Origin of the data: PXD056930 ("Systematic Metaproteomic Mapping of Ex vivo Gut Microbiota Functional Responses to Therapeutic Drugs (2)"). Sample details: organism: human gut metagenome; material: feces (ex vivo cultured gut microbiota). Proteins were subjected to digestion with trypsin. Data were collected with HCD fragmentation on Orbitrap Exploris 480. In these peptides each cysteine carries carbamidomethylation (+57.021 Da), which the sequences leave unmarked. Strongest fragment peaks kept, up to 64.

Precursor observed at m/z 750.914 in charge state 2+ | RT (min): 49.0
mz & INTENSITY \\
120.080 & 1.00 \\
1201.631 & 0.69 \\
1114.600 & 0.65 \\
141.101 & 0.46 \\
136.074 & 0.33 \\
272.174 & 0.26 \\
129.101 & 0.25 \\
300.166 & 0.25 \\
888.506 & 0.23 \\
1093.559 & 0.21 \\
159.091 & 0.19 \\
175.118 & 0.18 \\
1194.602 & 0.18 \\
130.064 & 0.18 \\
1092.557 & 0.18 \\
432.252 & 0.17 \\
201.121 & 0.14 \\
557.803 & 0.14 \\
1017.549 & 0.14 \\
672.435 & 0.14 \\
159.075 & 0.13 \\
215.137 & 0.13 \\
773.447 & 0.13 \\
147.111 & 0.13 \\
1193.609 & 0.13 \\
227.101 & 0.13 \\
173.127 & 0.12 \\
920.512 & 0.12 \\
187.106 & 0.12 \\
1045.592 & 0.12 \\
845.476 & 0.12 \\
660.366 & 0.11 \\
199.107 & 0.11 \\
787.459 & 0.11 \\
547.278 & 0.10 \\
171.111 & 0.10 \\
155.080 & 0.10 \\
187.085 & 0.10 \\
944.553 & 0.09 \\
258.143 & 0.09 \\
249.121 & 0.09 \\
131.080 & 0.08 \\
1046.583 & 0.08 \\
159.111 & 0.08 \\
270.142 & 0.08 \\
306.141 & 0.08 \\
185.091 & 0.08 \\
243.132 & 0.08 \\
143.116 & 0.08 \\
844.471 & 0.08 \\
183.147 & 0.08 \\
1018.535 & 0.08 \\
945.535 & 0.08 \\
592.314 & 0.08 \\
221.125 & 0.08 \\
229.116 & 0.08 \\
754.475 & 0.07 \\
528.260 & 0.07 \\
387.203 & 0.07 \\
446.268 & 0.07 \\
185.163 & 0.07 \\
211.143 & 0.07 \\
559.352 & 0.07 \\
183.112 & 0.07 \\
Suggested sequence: IWSPETDLLLASR
How sure: highly likely, 90%
Could also be: none
Share of listed intensity explained: 32%
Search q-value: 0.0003
Observed mass: 1499.813 Da
Residues the ladder does not order: I1-W2, L10-S12
Peak labels:
| m/z | ion |
|---|---|
| 159.091 | immonium W |
| 175.118 | y1 |
| 272.174 | a2 |
| 300.166 | b2 |
| 387.203 | b3 |
| 446.268 | y4 |
| 557.803 | y10++ |
| 559.352 | y5 |
| 592.314 | y11-H2O++ |
| 672.435 | y6 |
| 787.459 | y7 |
| 888.506 | y8 |
| 1017.549 | y9 |
| 1114.600 | y10 |
| 1201.631 | y11 |